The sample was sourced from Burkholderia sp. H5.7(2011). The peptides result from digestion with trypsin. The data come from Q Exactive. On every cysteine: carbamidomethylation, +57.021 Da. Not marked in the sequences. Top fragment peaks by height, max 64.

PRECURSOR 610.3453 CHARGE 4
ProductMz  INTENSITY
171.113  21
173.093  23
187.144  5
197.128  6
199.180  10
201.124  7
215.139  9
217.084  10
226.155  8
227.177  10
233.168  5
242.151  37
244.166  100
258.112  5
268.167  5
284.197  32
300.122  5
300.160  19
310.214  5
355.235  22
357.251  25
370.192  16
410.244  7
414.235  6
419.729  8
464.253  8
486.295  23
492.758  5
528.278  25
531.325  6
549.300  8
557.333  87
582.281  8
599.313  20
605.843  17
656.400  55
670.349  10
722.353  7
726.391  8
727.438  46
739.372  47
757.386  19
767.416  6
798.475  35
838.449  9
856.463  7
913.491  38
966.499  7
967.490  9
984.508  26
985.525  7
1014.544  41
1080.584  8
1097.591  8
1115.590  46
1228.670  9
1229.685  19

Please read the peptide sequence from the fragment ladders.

Precursor m/z = 610.3453, charge = 4+, neutral mass = 2437.352 Da.

The y series is read from the C-terminus and starts from water plus a proton (19.018):
y2 244.166: +225.148 = a gap consistent with K + P
y3 357.251: +113.085 = L/I
y4 486.295: +129.044 = E
y5 557.333: +71.038 = A
y6 656.400: +99.067 = V
y7 727.438: +71.038 = A
y8 798.475: +71.037 = A
y9 913.491: +115.016 = D
y10 1014.544: +101.053 = T
y11 1115.590: +101.046 = T
y12 1228.670: +113.080 = L/I
Spacing between the final y ion and MH+: 1209.69 = an unresolved gap

From the N-terminus, the b series, with one proton (1.007) as its origin:
b2 173.093: +172.086 = a gap consistent with A + T
b4 414.235: +241.142 = a gap consistent with L/I + Q
b5 528.278: +114.043 = N
b6 599.313: +71.035 = A
b7 670.349: +71.036 = A
b8 757.386: +87.037 = S
b9 856.463: +99.077 = V
b? 984.508: +128.045 = a gap consistent with Q, or A + G
b? 1097.591: +113.083 = L/I

b 1097.591 plus y 1228.670 differs from the neutral mass plus two protons by 113.11 = L/I

From these steps alone: [172.086 Da][241.142 Da]NAASV[128.045 Da]LLLTTDAAVAEL[225.148 Da]. Read L as L or I.

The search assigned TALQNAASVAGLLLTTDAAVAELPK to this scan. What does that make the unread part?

TA accounts for the 172.086 gap (calc. 172.085).
LQ accounts for the 241.142 gap (calc. 241.143).
AG accounts for the 128.045 gap (calc. 128.059).
PK accounts for the 225.148 gap (calc. 225.148).
The whole peptide comes to 2437.343 Da, against 2437.352 measured.

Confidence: 99%
Ion assignments:
171.11,VA internal
173.09,b2
187.14,LT-CO internal
197.13,LT-H2O internal
199.18,LL-CO internal
215.14,LT internal
217.08,TD internal
226.16,y2-H2O
227.18,LL internal
242.15,LQ internal
244.17,y2
268.17,b3-H2O
284.20,GLL internal
355.24,AGLL internal
357.25,y3
414.24,b4
486.30,y4
528.28,b5
549.30,y11-H2O++
557.33,y5
582.28,b6-NH3
599.31,b6
605.84,p-H2O++++
656.40,y6
670.35,b7
727.44,y7
739.37,b8-H2O
757.39,b8
798.48,y8
838.45,b9-H2O
856.46,b9
913.49,y9
966.50,b11-H2O
967.49,b11-NH3
984.51,b11
1014.54,y10
1080.58,b12-NH3
1097.59,b12
1115.59,y11
1228.67,y12